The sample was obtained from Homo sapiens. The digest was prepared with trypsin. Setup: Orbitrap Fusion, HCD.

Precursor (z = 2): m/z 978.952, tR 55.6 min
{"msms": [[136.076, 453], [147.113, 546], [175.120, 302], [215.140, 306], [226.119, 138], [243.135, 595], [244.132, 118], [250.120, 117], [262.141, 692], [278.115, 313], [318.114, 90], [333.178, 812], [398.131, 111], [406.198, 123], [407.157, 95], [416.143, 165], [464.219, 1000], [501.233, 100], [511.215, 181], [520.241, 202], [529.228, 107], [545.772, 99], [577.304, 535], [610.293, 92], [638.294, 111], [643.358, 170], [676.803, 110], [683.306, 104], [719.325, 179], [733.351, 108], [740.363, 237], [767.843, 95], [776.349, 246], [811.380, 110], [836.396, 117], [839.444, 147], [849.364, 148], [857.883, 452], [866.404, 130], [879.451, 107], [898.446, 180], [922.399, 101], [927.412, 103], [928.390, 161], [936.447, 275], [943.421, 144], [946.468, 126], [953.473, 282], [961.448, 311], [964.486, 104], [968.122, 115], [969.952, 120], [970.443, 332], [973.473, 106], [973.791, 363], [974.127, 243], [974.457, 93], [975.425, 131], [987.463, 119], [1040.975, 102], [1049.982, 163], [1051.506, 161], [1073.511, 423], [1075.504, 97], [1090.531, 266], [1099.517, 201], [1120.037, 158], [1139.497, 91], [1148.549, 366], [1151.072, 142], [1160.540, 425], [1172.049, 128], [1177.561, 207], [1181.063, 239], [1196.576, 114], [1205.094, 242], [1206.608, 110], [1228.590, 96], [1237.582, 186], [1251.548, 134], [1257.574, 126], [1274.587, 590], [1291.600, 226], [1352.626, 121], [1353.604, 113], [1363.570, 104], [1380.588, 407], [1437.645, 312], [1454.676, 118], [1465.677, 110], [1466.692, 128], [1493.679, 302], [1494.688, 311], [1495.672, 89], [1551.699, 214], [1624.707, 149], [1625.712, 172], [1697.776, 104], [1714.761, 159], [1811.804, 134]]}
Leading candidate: unidentified